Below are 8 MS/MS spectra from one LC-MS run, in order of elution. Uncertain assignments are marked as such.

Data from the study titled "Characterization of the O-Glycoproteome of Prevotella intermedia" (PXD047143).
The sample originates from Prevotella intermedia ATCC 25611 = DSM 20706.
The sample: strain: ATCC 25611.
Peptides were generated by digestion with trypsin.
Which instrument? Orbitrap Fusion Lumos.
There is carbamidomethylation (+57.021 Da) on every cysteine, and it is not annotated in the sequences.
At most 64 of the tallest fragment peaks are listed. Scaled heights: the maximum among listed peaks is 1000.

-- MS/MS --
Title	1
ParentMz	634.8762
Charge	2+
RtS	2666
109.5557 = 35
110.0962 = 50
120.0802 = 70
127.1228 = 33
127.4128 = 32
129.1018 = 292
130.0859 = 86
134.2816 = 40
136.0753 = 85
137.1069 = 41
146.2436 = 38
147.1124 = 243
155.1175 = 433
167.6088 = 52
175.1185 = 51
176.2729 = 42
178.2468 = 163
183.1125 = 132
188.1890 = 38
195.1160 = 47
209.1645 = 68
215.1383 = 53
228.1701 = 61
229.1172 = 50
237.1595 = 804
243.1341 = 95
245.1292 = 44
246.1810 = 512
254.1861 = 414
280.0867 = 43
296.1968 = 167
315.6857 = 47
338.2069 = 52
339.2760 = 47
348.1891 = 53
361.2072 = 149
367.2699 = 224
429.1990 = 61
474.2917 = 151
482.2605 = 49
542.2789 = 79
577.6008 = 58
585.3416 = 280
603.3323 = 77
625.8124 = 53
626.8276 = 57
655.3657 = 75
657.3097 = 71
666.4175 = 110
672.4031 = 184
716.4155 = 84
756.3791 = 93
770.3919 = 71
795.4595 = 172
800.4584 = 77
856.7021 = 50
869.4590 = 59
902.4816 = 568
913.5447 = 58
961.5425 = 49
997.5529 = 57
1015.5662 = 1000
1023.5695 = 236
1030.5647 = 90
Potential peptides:
* (+26)-VKIGELEIDVK (more likely than not)
Neutral mass: 1267.738 Da
Matched peaks: [(147.1124, "y1"), (246.1810, "y2"), (361.2072, "y3"), (474.2917, "y4"), (603.3323, "y5"), (716.4155, "y6"), (902.4816, "y8"), (1015.5662, "y9"), (254.1861, "b2"), (367.2699, "b3"), (666.4175, "b6"), (795.4595, "b7"), (1023.5695, "b9"), (129.1018, "y1-H2O"), (130.0859, "y1-NH3"), (228.1701, "y2-H2O"), (997.5529, "y9-H2O"), (237.1595, "b2-NH3"), (339.2760, "a3"), (215.1383, "internal EL-CO"), (229.1172, "internal ID"), (243.1341, "internal EL"), (429.1990, "internal GELE")]

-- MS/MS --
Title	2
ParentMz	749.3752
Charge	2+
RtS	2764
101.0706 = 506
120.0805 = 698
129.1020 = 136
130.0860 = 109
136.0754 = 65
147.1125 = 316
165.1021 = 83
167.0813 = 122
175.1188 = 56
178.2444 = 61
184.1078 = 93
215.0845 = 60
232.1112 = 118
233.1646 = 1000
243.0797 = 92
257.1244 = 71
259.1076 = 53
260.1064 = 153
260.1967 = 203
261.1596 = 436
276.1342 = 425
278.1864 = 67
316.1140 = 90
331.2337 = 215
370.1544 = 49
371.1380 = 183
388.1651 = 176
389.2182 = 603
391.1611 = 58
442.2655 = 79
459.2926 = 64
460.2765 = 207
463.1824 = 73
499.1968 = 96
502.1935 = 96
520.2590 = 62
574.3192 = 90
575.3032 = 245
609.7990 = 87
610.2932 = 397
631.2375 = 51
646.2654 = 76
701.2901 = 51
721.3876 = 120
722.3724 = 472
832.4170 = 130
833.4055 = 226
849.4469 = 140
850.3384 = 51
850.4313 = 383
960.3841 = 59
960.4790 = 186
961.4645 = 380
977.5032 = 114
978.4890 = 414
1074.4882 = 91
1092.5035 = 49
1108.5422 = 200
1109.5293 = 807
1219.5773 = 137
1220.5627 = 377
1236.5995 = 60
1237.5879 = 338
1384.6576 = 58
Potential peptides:
* LFQMQQFDQ(deam)ALK (almost certain)
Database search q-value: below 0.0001
Neutral mass: 1496.736 Da
Matched peaks: [(147.1125, "y1"), (260.1967, "y2"), (331.2337, "y3"), (460.2765, "y4"), (575.3032, "y5"), (722.3724, "y6"), (850.4313, "y7"), (978.4890, "y8"), (1109.5293, "y9"), (1237.5879, "y10"), (1384.6576, "y11"), (261.1596, "b2"), (389.2182, "b3"), (520.2590, "b4"), (129.1020, "y1-H2O"), (130.0860, "y1-NH3"), (442.2655, "y4-H2O"), (832.4170, "y7-H2O"), (833.4055, "y7-NH3"), (960.4790, "y8-H2O"), (961.4645, "y8-NH3"), (1092.5035, "y9-NH3"), (1219.5773, "y10-H2O"), (610.2932, "y10-H2O++"), (233.1646, "a2"), (232.1112, "internal QM-CO"), (257.1244, "internal QQ"), (260.1064, "internal QM"), (276.1342, "internal FQ"), (316.1140, "internal DQ(deam)A"), (388.1651, "internal QMQ"), (391.1611, "internal QFD"), (463.1824, "internal FDQ(deam)A"), (101.0706, "imm. Q"), (120.0805, "imm. F")]

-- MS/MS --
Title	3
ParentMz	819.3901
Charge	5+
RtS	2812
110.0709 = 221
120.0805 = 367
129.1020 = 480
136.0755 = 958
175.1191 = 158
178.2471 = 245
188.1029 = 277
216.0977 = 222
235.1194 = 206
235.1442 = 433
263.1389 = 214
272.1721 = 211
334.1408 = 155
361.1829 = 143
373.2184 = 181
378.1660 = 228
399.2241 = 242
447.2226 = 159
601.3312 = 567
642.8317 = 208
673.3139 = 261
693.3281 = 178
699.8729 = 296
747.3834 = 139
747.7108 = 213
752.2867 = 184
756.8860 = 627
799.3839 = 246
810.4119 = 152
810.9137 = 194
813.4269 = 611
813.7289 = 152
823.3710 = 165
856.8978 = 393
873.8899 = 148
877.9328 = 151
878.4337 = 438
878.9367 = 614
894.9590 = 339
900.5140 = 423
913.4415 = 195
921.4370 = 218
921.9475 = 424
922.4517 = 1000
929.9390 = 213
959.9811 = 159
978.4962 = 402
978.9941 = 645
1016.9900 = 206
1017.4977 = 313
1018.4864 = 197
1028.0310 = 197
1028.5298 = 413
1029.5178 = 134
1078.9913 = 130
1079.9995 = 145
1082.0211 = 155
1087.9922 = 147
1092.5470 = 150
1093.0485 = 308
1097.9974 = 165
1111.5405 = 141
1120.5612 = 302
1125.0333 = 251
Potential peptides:
* HPDTGEDLN(deam)GSHKLDLLSEDEYLDILDNRLPEGNEK isolated at M+1 (highly likely)
Protein match: DNA-directed RNA polymerase subunit beta' (rpoC, A0A2G9IHY2)
Neutral mass: 4091.914 Da (M+1 peak)
Matched peaks: [(447.2226, "y4"), (673.3139, "y6"), (642.8317, "y11++"), (756.8860, "y13++"), (813.4269, "y14++"), (894.9590, "y15++"), (1016.9900, "y17++"), (1125.0333, "y19++"), (235.1194, "b2"), (752.2867, "b7"), (922.4517, "b17++"), (1087.9922, "b20++"), (129.1020, "y1-H2O"), (856.8978, "b16-H2O++"), (913.4415, "b17-H2O++"), (1078.9913, "b20-H2O++"), (110.0709, "imm. H"), (136.0755, "imm. Y"), (1017.4977, "y17++ M+1")]

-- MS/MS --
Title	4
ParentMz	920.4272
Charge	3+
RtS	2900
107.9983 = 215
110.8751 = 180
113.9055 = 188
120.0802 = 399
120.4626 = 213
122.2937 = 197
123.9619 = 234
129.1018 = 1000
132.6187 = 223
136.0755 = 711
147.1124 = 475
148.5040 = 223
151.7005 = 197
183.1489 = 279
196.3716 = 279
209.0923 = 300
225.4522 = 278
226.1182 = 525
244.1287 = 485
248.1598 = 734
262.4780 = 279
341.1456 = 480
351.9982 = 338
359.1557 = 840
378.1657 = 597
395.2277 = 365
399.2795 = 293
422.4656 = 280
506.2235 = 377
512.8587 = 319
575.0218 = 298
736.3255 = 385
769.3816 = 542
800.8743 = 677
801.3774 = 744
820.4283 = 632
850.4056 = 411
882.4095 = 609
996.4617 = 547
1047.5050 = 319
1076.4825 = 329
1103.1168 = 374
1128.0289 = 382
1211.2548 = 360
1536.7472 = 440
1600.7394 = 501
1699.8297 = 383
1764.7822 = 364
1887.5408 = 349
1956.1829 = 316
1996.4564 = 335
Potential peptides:
* DKDFTEFIYPATM(ox)HQTM(diox)LFFTK (less likely)
Neutral mass: 2758.260 Da
Matched peaks: [(147.1124, "y1"), (248.1598, "y2"), (395.2277, "y3"), (1047.5050, "y8"), (1600.7394, "y13"), (800.8743, "y13++"), (882.4095, "y14++"), (244.1287, "b2"), (359.1557, "b3"), (506.2235, "b4"), (996.4617, "b8"), (129.1018, "y1-H2O"), (801.3774, "y6-NH3"), (1536.7472, "y13-CH4SO"), (850.4056, "y14-CH4SO++"), (226.1182, "b2-H2O"), (341.1456, "b3-H2O"), (378.1657, "internal FTE"), (120.0802, "imm. F"), (136.0755, "imm. Y")]

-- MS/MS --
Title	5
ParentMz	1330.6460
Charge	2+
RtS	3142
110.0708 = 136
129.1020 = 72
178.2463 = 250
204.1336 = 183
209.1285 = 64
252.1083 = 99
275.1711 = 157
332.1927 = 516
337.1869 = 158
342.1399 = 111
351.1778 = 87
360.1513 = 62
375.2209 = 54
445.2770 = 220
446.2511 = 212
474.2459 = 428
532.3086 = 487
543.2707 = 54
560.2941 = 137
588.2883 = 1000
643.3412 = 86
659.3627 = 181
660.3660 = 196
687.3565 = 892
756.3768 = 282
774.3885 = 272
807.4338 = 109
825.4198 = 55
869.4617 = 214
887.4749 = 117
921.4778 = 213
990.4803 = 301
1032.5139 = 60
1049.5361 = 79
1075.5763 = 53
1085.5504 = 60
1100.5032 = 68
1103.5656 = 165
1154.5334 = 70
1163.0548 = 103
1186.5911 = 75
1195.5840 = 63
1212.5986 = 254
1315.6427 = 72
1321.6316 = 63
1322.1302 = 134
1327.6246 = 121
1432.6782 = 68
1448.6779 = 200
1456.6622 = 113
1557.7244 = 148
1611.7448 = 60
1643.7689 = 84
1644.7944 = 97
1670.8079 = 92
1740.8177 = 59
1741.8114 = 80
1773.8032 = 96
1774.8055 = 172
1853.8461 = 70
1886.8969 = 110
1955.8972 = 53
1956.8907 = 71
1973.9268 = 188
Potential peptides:
* VGQHNIS(-h2o)LCITQDYQNFQSLGGAK (less likely)
* VGQHNISLCIT(-h2o)QDYQNFQSLGGAK (less likely)
Positional isomers that this scan does not fully resolve.
Neutral mass: 2659.277 Da
Matched peaks (top candidate): [(275.1711, "y3"), (332.1927, "y4"), (445.2770, "y5"), (532.3086, "y6"), (660.3660, "y7"), (807.4338, "y8"), (921.4778, "y9"), (1049.5361, "y10"), (1212.5986, "y11"), (1327.6246, "y12"), (1611.7448, "b14"), (1853.8461, "b16"), (643.3412, "y7-NH3"), (1032.5139, "y10-NH3"), (129.1020, "a2"), (1321.6316, "prec-H2O++"), (1322.1302, "prec-NH3++"), (110.0708, "imm. H")]

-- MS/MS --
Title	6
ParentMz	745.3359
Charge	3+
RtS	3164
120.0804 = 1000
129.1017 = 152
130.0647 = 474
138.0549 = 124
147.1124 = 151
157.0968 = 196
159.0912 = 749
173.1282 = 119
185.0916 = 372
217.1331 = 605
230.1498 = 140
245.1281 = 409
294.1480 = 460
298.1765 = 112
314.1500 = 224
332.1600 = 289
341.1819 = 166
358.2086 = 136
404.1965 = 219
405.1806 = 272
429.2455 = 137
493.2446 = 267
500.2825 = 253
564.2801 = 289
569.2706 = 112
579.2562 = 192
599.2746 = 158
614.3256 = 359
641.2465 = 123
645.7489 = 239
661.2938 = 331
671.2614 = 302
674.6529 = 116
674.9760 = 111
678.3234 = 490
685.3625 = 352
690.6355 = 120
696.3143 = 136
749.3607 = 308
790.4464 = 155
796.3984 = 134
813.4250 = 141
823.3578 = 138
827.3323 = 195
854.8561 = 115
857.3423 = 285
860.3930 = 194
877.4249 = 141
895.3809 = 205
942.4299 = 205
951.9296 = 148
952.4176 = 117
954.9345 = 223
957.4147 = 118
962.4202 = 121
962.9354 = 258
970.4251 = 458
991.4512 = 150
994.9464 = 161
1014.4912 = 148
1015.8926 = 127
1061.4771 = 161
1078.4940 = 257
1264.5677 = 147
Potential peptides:
* FPSISDWIWSNQANAAQM(ox)K plus an aluminium ion in place of three protons (+23.958 Da), site not determined (highly likely)
Neutral mass: 2232.986 Da
Matched peaks: [(147.1124, "y1"), (294.1480, "y2"), (493.2446, "y4"), (564.2801, "y5"), (678.3234, "y6"), (749.3607, "y7"), (877.4249, "y8"), (1078.4940, "y10"), (1264.5677, "y11"), (895.3809, "y15++"), (951.9296, "y16++"), (696.3143, "y18+++"), (245.1281, "b2"), (332.1600, "b3"), (671.2614, "b6"), (857.3423, "b7"), (970.4251, "b8"), (129.1017, "y1-H2O"), (230.1498, "y2-CH4SO"), (358.2086, "y3-CH4SO"), (404.1965, "y3-H2O"), (405.1806, "y3-NH3"), (429.2455, "y4-CH4SO"), (500.2825, "y5-CH4SO"), (614.3256, "y6-CH4SO"), (661.2938, "y6-NH3"), (685.3625, "y7-CH4SO"), (813.4250, "y8-CH4SO"), (860.3930, "y8-NH3"), (1014.4912, "y10-CH4SO"), (1061.4771, "y10-NH3"), (314.1500, "b3-H2O"), (952.4176, "b8-H2O"), (217.1331, "a2"), (942.4299, "a8"), (157.0968, "internal PS-CO"), (185.0916, "internal PS"), (298.1765, "internal PSI"), (120.0804, "imm. F"), (159.0912, "imm. W")]

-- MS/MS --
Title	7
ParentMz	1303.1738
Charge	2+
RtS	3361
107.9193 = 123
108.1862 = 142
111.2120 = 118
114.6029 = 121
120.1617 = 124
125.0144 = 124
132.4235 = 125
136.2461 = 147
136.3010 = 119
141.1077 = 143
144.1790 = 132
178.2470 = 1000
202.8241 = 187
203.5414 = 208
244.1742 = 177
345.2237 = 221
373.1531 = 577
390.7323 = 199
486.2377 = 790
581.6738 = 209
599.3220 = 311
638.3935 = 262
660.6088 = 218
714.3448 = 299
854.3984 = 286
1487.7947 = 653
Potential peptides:
* (+26)-MSQLLDSAVFPGNQGGPLEHVIAAK (about even)
Neutral mass: 2604.333 Da
Matched peaks: [(638.3935, "y6"), (1487.7947, "y15"), (373.1531, "b3"), (486.2377, "b4"), (599.3220, "b5"), (714.3448, "b6"), (854.3984, "b8-H2O")]

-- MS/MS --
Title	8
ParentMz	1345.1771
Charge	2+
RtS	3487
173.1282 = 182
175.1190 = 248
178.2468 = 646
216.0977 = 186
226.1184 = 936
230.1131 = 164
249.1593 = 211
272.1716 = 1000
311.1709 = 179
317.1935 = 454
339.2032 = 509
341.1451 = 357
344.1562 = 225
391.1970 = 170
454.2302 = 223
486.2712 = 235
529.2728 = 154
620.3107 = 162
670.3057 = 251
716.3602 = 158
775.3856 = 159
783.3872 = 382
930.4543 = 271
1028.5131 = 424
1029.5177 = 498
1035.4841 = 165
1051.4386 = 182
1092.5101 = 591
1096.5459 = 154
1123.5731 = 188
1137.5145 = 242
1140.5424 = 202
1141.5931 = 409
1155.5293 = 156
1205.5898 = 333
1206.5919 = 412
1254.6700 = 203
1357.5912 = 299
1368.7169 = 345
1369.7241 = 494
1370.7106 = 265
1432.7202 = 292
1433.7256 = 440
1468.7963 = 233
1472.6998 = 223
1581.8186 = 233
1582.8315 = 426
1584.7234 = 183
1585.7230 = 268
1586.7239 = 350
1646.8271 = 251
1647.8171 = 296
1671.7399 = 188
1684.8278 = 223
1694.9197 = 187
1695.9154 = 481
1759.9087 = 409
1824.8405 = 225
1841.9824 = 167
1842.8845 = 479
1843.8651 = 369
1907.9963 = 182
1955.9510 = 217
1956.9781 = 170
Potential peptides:
* SIEDPQLFLN(deam)VNILGTQNLM(ox)DAAR (about even)
* SIEDPQLFLNVN(deam)ILGTQNLM(ox)DAAR (less likely)
Positional isomers that this scan does not fully resolve.
Neutral mass: 2688.340 Da
Matched peaks (top candidate): [(175.1190, "y1"), (317.1935, "y3"), (1035.4841, "y9"), (1092.5101, "y10"), (1205.5898, "y11"), (1432.7202, "y13"), (1646.8271, "y15"), (1759.9087, "y16"), (670.3057, "b6"), (783.3872, "b7"), (930.4543, "b8"), (1028.5131, "y10-CH4SO"), (1141.5931, "y11-CH4SO"), (1368.7169, "y13-CH4SO"), (1140.5424, "b10-H2O"), (173.1282, "a2"), (339.2032, "internal PQL"), (341.1451, "internal DPQ"), (344.1562, "internal TQN"), (454.2302, "internal DPQL"), (486.2712, "internal PQLF"), (1029.5177, "y10-CH4SO M+1"), (1206.5919, "y11 M+1"), (1369.7241, "y13-CH4SO M+1"), (1433.7256, "y13 M+1"), (1647.8171, "y15 M+1")]